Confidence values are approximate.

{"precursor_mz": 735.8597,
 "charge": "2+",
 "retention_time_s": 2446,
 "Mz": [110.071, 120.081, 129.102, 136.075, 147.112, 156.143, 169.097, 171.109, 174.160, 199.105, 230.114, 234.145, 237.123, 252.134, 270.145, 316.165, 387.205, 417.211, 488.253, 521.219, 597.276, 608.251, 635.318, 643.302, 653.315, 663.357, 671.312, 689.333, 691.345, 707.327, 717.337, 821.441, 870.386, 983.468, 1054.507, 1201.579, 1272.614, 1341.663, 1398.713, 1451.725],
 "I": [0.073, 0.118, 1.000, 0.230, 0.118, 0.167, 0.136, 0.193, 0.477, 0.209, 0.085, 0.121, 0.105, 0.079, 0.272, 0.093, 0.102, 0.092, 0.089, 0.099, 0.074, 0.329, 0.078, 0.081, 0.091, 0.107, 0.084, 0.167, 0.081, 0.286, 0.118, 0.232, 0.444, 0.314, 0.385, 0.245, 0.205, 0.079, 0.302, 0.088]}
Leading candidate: TPAFALYVSGDDSK
Match confidence: secure
Modifications: none | Precursor error: +0.7 ppm | Measured neutral mass: 1469.705 Da | Stretches of unproven order: T1-P2, G10-D12
Fragment assignments: 129.102 y1-H2O; 870.386 y8; 1054.507 y10; 608.251 y6; 983.468 y9; 707.327 y7; 270.145 b3; 1201.579 y11; 136.075 immonium Y; 199.105 b2; 1272.614 y12; 169.097 internal-PA; 234.145 y2; 147.112 y1; 120.081 immonium F; 387.205 internal-PAFA; 521.219 y5; 316.165 internal-PAF; 417.211 b4; 488.253 b5; 252.134 b3-H2O

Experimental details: Protein digestion was performed with trypsin.